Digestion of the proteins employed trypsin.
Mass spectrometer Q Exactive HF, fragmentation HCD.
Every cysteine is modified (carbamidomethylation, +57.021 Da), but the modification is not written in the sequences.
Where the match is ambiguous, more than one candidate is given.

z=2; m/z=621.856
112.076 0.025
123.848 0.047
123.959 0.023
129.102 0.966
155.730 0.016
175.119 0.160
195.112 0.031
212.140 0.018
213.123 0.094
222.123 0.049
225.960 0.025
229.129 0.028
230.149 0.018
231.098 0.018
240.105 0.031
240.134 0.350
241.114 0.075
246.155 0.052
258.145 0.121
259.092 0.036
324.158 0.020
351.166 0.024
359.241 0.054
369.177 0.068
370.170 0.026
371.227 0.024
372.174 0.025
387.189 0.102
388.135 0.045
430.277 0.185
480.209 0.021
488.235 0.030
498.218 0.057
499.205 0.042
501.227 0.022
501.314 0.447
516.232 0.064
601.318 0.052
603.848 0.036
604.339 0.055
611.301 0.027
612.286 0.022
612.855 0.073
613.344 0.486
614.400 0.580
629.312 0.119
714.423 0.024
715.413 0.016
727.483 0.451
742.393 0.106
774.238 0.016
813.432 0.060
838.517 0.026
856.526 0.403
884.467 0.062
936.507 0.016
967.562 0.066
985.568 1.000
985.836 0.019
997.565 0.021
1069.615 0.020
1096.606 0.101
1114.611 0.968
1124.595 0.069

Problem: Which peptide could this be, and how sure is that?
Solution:
1) KEEELLAALAR [confident, 99%]

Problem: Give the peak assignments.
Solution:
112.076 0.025 ?
123.848 0.047 ?
123.959 0.023 ?
129.102 0.966 ?
155.730 0.016 ?
175.119 0.160 y1
195.112 0.031 ?
212.140 0.018 ?
213.123 0.094 ?
222.123 0.049 ?
225.960 0.025 ?
229.129 0.028 y2-NH3
230.149 0.018 a2
231.098 0.018 int EE-CO
240.105 0.031 ?
240.134 0.350 b2-H2O
241.114 0.075 b2-NH3
246.155 0.052 y2
258.145 0.121 b2
259.092 0.036 int EE
324.158 0.020 ?
351.166 0.024 ?
359.241 0.054 y3
369.177 0.068 b3-H2O
370.170 0.026 ?
371.227 0.024 ?
372.174 0.025 int EEL
387.189 0.102 b3
388.135 0.045 int EEE
430.277 0.185 y4
480.209 0.021 ?
488.235 0.030 a4
498.218 0.057 b4-H2O
499.205 0.042 b4-NH3
501.227 0.022 ?
501.314 0.447 y5
516.232 0.064 b4
601.318 0.052 a5
603.848 0.036 ?
604.339 0.055 ?
611.301 0.027 b5-H2O
612.286 0.022 b5-NH3
612.855 0.073 prec-H2O 2+
613.344 0.486 prec-NH3 2+
614.400 0.580 y6
629.312 0.119 b5
714.423 0.024 ?
715.413 0.016 ?
727.483 0.451 y7
742.393 0.106 b6
774.238 0.016 ?
813.432 0.060 b7
838.517 0.026 y8-H2O
856.526 0.403 y8
884.467 0.062 b8
936.507 0.016 ?
967.562 0.066 y9-H2O
985.568 1.000 y9
985.836 0.019 ?
997.565 0.021 b9
1069.615 0.020 ?
1096.606 0.101 y10-H2O
1114.611 0.968 y10
1124.595 0.069 ?